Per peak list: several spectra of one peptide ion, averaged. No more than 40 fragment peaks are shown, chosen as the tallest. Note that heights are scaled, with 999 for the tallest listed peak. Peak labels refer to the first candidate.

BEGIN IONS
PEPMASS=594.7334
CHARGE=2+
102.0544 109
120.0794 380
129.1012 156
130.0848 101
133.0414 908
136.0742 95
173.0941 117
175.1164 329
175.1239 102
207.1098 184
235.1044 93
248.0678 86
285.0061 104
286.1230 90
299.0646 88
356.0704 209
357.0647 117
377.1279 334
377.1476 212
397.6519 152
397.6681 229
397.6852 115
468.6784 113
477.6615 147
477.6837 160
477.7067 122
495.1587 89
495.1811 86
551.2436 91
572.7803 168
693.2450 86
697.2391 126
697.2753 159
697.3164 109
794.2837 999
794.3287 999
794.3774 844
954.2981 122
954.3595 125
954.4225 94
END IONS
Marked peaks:
175.1164  y1
495.1811  y3
697.2753  y5
794.3287  y6
397.6681  y6^2+
954.3595  y7
477.6837  y7^2+
468.6784  y7-H2O^2+
377.1279  b3-H2O
207.1098  a2
120.0794  immonium F
133.0414  immonium C(cam)
Call: FSC(+57.02)PTTC(+57.02)C(+57.02)R
Probability: 99%
PTMs: carbamidomethylation on C3, carbamidomethylation on C7 and carbamidomethylation on C8 | Formula: C46H73N15O16S3 | Matched intensity: 45% | Bond coverage: 5 of 8 | Protein match: Keratin-associated protein 4-3 (KRTAP4-3, Q9BYR4) | Organism: Homo sapiens | Order not shown by the fragments: F1-S2

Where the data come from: Species: Homo sapiens. Frag. method: HCD.